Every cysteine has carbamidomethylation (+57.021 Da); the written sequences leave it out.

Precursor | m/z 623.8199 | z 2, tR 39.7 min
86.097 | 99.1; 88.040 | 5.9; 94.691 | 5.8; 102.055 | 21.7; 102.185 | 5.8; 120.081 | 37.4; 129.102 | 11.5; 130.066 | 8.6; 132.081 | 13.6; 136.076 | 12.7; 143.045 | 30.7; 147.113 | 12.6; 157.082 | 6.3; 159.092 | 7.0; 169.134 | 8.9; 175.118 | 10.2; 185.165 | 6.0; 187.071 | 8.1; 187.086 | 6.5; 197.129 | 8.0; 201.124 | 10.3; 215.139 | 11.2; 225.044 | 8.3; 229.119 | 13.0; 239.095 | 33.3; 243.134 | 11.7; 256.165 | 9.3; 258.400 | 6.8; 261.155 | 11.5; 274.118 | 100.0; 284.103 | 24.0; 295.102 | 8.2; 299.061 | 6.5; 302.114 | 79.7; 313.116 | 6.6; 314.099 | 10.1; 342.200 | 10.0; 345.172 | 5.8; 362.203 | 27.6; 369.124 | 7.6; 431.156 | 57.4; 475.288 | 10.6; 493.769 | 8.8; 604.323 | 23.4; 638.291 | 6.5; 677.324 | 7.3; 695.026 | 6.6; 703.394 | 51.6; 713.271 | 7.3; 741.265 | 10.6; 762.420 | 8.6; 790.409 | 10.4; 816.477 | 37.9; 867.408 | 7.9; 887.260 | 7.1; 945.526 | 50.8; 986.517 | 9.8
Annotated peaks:
y1+: 147.113
y2+: 261.155
y3+: 362.203
y4+: 475.288
y5+: 604.323
y6+: 703.394
y7+: 816.477
y8+: 945.526
b2+: 302.114
b3+: 431.156
y1-H2O+: 129.102
y3-NH3+: 345.172
b2-H2O+: 284.103
a1+: 88.040
a2+: 274.118
internal LT-H2O: 197.129
internal VE-CO: 201.124
internal LT: 215.139
internal VE: 229.119
internal EI: 243.134
internal EIV: 342.200
imm. L/I: 86.097
imm. E: 102.055
imm. W: 159.092
Peptide candidates:
* DWEIVELTNK | very strong, 99%
Elemental formula: C56H87N13O19
Calculated monoisotopic mass: 1245.6241 Da
Precursor error: +0.9 ppm
Source protein: Tight junction-associated protein 1 (TJAP1, Q5JTD0)
Protein positions: 141-150
Organism: Homo sapiens
Observed mass: 1245.625 Da

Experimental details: Taxon: Homo sapiens. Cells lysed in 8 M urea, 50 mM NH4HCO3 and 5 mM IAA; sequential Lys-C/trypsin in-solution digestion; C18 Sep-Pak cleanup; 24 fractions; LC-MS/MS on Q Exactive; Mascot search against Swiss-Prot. Fragmentation mode: HCD.